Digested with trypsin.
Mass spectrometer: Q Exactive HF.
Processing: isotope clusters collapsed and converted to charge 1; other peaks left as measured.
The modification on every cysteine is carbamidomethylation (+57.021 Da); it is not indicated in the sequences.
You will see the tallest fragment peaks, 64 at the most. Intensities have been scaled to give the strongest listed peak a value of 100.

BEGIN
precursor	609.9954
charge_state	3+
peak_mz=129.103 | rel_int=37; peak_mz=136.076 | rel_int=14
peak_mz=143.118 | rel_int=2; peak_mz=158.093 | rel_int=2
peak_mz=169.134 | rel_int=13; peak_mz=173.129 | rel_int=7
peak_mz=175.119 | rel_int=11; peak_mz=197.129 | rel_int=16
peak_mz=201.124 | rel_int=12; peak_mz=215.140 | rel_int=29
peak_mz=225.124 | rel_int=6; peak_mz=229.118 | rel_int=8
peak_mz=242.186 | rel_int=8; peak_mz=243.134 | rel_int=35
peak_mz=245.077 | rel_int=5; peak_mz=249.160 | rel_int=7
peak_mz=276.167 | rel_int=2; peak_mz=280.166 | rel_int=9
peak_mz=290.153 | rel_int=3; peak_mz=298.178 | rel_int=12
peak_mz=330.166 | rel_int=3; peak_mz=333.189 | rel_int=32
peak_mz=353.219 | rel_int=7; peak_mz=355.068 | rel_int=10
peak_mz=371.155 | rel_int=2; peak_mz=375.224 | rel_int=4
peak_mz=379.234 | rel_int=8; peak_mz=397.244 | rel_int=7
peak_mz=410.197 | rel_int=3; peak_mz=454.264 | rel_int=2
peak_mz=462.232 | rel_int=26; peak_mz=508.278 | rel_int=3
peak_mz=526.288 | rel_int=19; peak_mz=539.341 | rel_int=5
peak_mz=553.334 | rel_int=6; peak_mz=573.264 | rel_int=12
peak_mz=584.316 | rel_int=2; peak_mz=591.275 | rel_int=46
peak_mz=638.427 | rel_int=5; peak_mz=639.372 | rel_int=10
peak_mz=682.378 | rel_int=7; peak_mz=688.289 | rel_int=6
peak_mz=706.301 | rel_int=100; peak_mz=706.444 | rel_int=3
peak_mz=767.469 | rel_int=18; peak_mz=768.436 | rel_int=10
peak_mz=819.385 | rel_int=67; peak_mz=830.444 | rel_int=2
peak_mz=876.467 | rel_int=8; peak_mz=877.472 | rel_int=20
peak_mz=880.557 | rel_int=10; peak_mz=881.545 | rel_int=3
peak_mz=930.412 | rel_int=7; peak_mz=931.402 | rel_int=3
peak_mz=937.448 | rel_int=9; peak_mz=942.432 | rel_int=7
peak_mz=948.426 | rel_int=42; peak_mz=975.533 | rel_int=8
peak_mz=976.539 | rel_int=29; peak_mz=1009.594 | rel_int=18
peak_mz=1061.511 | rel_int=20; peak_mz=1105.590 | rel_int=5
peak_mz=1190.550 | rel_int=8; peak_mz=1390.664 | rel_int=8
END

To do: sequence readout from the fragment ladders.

Precursor: m/z 609.9954; charge: 3+; neutral mass: 1826.964 Da.

Series: y; read from: C-terminus; start: water plus a proton (19.018):
y1 175.119: +156.101 = R
y2 276.167: +101.048 = T
y3 333.189: +57.022 = G
y4 462.232: +129.043 = E
y5 591.275: +129.043 = E
y6 706.301: +115.026 = D
y7 819.385: +113.084 = L/I
y8 948.426: +129.041 = E
y9 1061.511: +113.085 = L/I
y10 1190.550: +129.039 = E
y12 1390.664: +200.114 = possibly L/I + S, or T + V
From: last y ion; to: whole peptide (MH+); difference: 437.31 = a gap (residues unknown)

b series, read from the N-terminus, starting from a proton (1.007):
b2 242.186: +241.179 = possibly K + L/I
b? 638.427: +396.241 = a gap (residues unknown)
b? 767.469: +129.042 = E
b? 880.557: +113.088 = L/I
b? 1009.594: +129.037 = E

From b 242.186, y 1390.664 and the neutral mass: 196.13 = possibly P + V

Result: [241.179][196.13][200.114]ELELDEEGTR, incomplete where a mass is shown. I and L are not distinguished.

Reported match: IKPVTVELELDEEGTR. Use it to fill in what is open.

241.179 Da is IK, whose residues add up to 241.179.
196.13 Da is PV, whose residues add up to 196.121.
200.114 Da is TV, whose residues add up to 200.116.
Its calculated mass is 1826.963 Da, and the precursor gives 1826.964.

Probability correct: 0.99
Assignments: 175.12 y1+ | 276.17 y2+ | 333.19 y3+ | 462.23 y4+ | 591.28 y5+ | 706.30 y6+ | 819.39 y7+ | 410.20 y7++ | 948.43 y8+ | 1061.51 y9+ | 1190.55 y10+ | 1390.66 y12+ | 242.19 b2+ | 638.43 b6+ | 767.47 b7+ | 880.56 b8+ | 1009.59 b9+ | 158.09 y1-NH3+ | 573.26 y5-H2O+ | 688.29 y6-H2O+ | 930.41 y8-H2O+ | 931.40 y8-NH3+ | 553.33 b10-NH3++ | 169.13 internal-PV-CO | 173.13 internal-VT-CO | 197.13 internal-PV | 201.12 internal-VT | 215.14 internal-EL-CO | 225.12 internal-EL-H2O | 229.12 internal-VE | 243.13 internal-EL | 245.08 internal-DE | 280.17 internal-PVT-H2O | 298.18 internal-PVT | 330.17 internal-TVE | 397.24 internal-PVTV | 526.29 internal-PVTVE | 639.37 internal-PVTVEL